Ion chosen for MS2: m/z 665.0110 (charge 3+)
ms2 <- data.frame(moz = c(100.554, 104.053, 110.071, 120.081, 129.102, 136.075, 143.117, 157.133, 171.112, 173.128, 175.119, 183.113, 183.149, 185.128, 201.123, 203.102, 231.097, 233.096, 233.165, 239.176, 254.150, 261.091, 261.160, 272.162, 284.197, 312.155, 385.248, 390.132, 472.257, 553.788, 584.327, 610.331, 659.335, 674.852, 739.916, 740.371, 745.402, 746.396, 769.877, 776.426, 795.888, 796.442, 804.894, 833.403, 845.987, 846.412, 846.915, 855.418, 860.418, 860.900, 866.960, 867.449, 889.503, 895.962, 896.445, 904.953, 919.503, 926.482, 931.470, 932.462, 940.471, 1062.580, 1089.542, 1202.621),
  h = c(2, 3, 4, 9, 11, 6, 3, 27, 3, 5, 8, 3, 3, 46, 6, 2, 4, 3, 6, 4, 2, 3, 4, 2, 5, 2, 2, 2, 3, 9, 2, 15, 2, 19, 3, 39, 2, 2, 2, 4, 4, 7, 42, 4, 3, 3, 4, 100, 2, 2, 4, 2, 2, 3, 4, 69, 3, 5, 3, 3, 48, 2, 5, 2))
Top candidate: IAVTEMELYNEVARQAR
Posterior probability: 99%
Other candidates: nothing close
PTMs: none; Bonds covered: 10 of 16; Source protein: Trigger factor (tig, B2UQZ3); Residues: 374-390; Organism: Akkermansia muciniphila; Observed mass: 1992.011 Da
Peak labels: 175.119 = y1+ | 472.257 = y8++ | 553.788 = y9++ | 610.331 = y10++ | 674.852 = y11++ | 740.371 = y12++ | 804.894 = y13++ | 855.418 = y14++ | 904.953 = y15++ | 940.471 = y16++ | 185.128 = b2+ | 284.197 = b3+ | 385.248 = b4+ | 584.327 = y5-NH3+ | 926.482 = y8-NH3+ | 1089.542 = y9-NH3+ | 1202.621 = y10-NH3+ | 795.888 = y13-H2O++ | 846.412 = y14-H2O++ | 896.445 = y15-NH3++ | 931.470 = y16-H2O++ | 157.133 = a2+ | 659.335 = precursor-NH3+++ | 143.117 = internal AV-CO | 171.112 = internal AV | 173.128 = internal VT-CO | 183.113 = internal VT-H2O | 201.123 = internal VT | 203.102 = internal TE-CO | 231.097 = internal TE | 233.096 = internal EM-CO | 254.150 = internal AVT-H2O | 261.091 = internal EM | 272.162 = internal AVT | 390.132 = internal EME | 104.053 = imm M | 136.075 = imm Y | 846.915 = y14-H2O++ M+1

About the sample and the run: Organism(s): Akkermansia muciniphila ATCC BAA-835. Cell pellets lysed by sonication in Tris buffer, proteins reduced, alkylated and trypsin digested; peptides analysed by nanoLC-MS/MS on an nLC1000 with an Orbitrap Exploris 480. The digesting enzyme was trypsin. The instrument was Orbitrap Exploris 480, and the fragmentation method was HCD.